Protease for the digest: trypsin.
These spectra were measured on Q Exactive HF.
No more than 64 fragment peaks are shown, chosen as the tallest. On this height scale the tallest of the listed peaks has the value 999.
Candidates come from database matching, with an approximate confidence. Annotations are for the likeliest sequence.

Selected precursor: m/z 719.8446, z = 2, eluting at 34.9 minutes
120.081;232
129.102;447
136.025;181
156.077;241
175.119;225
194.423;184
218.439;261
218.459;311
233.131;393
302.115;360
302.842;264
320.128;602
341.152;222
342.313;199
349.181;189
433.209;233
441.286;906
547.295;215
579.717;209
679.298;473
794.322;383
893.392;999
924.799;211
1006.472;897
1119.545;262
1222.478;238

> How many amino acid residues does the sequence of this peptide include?
Length: 13 residues.

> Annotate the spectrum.
mz,ion
893.392,y8
1006.472,y9
320.128,b3
679.298,y6
794.322,y7
302.115,b3-H2O
1119.545,y10
433.209,b4
175.119,y1
349.181,y3

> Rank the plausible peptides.
ATM(+15.99)IIVDNSESSR (99%)

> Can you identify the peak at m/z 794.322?
mz=794.322; ion=y7; description=the last 7 residues (DNSESSR), charge 1+